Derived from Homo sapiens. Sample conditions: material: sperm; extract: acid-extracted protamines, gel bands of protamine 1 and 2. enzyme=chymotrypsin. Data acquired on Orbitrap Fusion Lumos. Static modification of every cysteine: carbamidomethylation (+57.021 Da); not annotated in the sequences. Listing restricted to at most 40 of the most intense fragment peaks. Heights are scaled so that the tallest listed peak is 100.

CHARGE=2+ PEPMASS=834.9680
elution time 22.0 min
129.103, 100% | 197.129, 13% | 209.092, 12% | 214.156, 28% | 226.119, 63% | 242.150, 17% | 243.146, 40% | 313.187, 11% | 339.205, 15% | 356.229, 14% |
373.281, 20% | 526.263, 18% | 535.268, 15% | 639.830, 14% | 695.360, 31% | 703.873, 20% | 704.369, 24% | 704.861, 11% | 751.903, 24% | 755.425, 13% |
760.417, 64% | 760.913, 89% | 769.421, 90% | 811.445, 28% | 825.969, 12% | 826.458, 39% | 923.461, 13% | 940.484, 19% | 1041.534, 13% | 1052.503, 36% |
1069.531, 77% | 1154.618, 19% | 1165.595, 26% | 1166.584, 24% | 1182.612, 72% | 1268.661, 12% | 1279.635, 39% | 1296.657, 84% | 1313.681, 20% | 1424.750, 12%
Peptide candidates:
1) QLAIRNDEELNKLL	firm
Modifications: none
Formula: C72H125N21O24
Stretches of unproven order: Q1-L2, I4-D7
Annotation:
a2	214.156
b2	242.150
int NK	243.146
b3	313.187
int LNK	356.229
y3	373.281
b9-H2O(2+)	526.263
b9(2+)	535.268
b11-H2O(2+)	639.830
b12-H2O(2+)	703.873
b12-NH3(2+)	704.369
b13-H2O(2+)	760.417
b13-NH3(2+)	760.913
b13(2+)	769.421
b7	811.445
parent-H2O(2+)	825.969
parent-NH3(2+)	826.458
b8-NH3	923.461
b8	940.484
a9	1041.534
b9-NH3	1052.503
b9	1069.531
a10	1154.618
b10-NH3	1165.595
b10	1182.612
a11	1268.661
b11-NH3	1279.635
b11	1296.657
b12	1424.750